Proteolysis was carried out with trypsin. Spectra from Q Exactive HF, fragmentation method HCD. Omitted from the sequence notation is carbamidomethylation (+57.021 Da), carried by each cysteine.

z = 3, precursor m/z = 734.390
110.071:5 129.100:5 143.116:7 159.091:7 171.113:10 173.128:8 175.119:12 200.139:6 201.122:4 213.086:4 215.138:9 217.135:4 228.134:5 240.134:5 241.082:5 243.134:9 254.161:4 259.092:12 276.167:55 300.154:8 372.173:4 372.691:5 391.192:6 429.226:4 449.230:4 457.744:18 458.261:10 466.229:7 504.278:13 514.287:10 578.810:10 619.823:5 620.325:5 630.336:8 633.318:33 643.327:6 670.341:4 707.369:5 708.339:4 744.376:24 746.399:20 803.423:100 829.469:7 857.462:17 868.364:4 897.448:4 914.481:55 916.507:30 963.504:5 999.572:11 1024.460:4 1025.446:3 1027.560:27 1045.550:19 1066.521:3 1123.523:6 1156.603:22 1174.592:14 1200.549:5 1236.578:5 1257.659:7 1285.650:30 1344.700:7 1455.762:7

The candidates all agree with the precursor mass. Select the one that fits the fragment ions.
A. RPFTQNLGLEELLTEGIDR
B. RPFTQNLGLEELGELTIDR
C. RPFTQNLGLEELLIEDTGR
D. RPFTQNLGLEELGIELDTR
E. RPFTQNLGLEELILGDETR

RPFTQNLGLEELGIELDTR, candidate D.

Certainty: 0.99
Fragment annotation: 175.119: y1+, 276.167: y2+, 391.192: y3+, 504.278: y4+, 633.318: y5+, 746.399: y6+, 803.423: y7+, 916.507: y8+, 1045.550: y9+, 1174.592: y10+, 1344.700: y12+, 254.161: b2+, 630.336: b5+, 744.376: b6+, 372.691: b6++, 857.462: b7+, 914.481: b8+, 457.744: b8++, 1027.560: b9+, 514.287: b9++, 1156.603: b10+, 578.810: b10++, 1285.650: b11+, 643.327: b11++, 1455.762: b13+, 963.504: b17++, 897.448: b8-NH3+, 449.230: b8-NH3++, 829.469: a7+, 999.572: a9+, 1257.659: a11+, 171.113: int LG, 200.139: int NL-CO, 215.138: int LE-CO, 228.134: int NL, 241.082: int EE-H2O, 243.134: int LE, 259.092: int EE, 300.154: int GLE, 372.173: int LEE